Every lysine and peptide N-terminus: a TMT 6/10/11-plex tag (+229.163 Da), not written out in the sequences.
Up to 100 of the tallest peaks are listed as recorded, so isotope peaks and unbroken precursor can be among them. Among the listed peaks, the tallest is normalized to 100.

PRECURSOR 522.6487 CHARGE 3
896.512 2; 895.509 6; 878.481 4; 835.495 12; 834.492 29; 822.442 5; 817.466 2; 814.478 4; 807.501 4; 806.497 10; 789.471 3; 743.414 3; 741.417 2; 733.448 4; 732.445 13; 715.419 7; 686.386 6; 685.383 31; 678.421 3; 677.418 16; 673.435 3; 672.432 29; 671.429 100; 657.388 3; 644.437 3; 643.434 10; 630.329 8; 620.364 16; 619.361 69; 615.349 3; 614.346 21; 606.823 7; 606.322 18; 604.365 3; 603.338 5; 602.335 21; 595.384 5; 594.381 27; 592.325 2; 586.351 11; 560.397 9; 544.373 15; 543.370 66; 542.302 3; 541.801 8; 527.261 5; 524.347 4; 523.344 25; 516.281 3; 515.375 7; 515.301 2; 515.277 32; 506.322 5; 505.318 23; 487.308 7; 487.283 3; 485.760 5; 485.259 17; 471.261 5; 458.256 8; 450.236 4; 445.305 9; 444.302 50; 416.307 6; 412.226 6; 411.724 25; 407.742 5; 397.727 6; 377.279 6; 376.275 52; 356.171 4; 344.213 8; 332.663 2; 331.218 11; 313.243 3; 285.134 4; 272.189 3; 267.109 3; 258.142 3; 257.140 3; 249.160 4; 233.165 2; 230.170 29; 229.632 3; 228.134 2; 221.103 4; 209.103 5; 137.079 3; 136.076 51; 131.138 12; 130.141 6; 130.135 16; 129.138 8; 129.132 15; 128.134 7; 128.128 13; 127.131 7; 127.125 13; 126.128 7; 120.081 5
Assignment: TLVQYLNEK
Probability: 0.99
Elemental formula: C66[13C]8H122N14[15N]2O20 | Calculated monoisotopic mass: 1564.9230 Da | Mass error: +0.8 ppm | Backbone bonds with an ion: 8 of 8 | Organism: Drosophila melanogaster | Residues whose order the peaks leave open: none
Annotated peaks: 126.128 (reporter ion), 127.125 (reporter ion), 127.131 (reporter ion), 128.128 (reporter ion), 128.134 (reporter ion), 129.132 (reporter ion), 129.138 (reporter ion), 130.135 (reporter ion), 130.141 (reporter ion), 131.138 (reporter ion), 136.076 (Imm-Y), 137.079 (Imm-Y iso1), 228.134 (int. VQ), 230.170 (tag ion), 331.218 (b1), 376.275 (y1), 377.279 (y1 iso1), 416.307 (a2), 444.302 (b2), 445.305 (b2 iso1), 487.308 (y2-H2O), 505.318 (y2), 506.322 (y2 iso1), 515.375 (a3), 543.370 (b3), 544.373 (b3 iso1), 602.335 (y3-NH3), 603.338 (y3-NH3 iso1), 619.361 (y3), 620.364 (y3 iso1), 643.434 (a4), 644.437 (a4 iso1), 671.429 (b4), 672.432 (b4 iso1), 673.435 (b4 iso2), 715.419 (y4-NH3), 732.445 (y4), 733.448 (y4 iso1), 806.497 (a5), 807.501 (a5 iso1), 817.466 (b5-NH3), 834.492 (b5), 835.495 (b5 iso1), 878.481 (y5-NH3), 895.509 (y5), 896.512 (y5 iso1)

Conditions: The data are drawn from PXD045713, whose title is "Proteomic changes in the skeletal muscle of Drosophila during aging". The sample was obtained from Drosophila melanogaster. Experimental condition: run type: fraction series; strain: w1118; material: thorax (skeletal muscle), male; mixed conditions: age 1 week and 8 weeks; fraction: 7. Protease used: trypsin. The spectra come from Orbitrap Fusion, and fragmentation was by HCD.